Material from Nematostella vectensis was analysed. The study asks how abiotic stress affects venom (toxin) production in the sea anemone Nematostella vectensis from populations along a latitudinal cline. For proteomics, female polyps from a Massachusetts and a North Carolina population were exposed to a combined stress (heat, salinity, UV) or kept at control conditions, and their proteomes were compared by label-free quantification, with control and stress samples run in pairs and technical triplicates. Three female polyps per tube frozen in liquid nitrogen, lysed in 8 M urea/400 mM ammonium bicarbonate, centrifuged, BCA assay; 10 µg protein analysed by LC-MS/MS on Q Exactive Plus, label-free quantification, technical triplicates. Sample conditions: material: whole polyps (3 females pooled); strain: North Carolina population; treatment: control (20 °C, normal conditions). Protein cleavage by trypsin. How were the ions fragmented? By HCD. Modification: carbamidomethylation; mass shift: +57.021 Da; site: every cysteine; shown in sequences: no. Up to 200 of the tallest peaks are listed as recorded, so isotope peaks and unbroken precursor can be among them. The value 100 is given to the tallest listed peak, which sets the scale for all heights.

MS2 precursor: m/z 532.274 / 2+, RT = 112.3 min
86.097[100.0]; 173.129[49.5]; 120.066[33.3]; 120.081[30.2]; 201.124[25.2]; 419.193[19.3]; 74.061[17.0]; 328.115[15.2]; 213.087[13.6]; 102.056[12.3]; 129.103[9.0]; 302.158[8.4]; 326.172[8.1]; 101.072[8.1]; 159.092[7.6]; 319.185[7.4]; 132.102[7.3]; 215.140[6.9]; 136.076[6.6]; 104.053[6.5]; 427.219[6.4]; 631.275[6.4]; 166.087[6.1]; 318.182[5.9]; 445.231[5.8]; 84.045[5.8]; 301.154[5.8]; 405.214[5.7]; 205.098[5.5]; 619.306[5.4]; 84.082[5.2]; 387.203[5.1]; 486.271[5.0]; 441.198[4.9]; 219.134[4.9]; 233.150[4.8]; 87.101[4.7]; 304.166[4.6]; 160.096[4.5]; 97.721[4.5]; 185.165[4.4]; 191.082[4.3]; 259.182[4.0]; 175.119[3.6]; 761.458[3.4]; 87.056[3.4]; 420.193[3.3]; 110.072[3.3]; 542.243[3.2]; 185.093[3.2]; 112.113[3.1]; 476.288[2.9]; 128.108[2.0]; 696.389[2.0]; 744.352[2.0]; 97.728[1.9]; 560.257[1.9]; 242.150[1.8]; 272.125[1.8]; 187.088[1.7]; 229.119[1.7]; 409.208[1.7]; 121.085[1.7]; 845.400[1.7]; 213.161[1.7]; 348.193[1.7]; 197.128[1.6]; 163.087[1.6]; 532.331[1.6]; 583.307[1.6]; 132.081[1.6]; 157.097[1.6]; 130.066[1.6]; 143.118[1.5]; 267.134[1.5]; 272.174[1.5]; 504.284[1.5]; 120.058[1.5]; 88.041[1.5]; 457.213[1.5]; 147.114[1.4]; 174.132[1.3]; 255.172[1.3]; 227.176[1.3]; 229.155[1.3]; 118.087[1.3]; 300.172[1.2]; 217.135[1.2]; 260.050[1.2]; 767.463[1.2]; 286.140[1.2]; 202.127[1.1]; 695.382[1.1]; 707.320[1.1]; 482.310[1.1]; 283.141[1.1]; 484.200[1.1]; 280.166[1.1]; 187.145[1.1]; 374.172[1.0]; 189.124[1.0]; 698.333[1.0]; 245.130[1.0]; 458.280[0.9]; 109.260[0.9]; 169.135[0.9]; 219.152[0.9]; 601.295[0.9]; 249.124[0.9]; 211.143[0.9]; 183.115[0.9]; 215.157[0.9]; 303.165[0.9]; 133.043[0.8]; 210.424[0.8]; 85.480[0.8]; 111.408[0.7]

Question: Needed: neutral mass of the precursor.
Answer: Using (m/z − 1.00728) × 2, the mass is 1062.533 Da.

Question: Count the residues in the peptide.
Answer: The peptide has 10 residues.

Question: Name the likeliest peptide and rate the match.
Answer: TVFGVDPDLT [high]

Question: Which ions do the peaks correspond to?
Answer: 74.061: a1, 86.097: imm L/I, 87.101: imm L/I 13C, 88.041: imm D, 102.056: y1-H2O, 120.066: y1, 120.081: imm F, 121.085: imm F 13C, 129.103: internal-GV-CO, 157.097: internal-GV, 173.129: a2, 174.132: a2 13C, 183.115: b2-H2O, 185.093: internal-DP-CO, 201.124: b2, 202.127: b2 13C, 205.098: internal-FG, 213.087: internal-DP, 215.140: y2-H2O, 229.119: internal-DL, 233.150: y2, 272.125: internal-GVD, 304.166: internal-VFG, 326.172: internal-PDL, 328.115: internal-DPD, 348.193: b3, 387.203: b4-H2O, 405.214: b4, 419.193: internal-FGVD, 420.193: internal-FGVD 13C, 427.219: y4-H2O, 441.198: internal-DPDL, 445.231: y4, 476.288: a5, 486.271: b5-H2O, 504.284: b5, 542.243: y5-H2O, 560.257: y5, 601.295: b6-H2O, 619.306: b6, 698.333: y7-H2O, 845.400: y8-H2O

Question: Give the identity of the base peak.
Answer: At m/z 86.097 the ion is imm L/I, which denotes the immonium ion of leucine or isoleucine.

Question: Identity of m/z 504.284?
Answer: You are looking at b5 at m/z 504.284, which corresponds to the first 5 residues (TVFGV), charge 1+.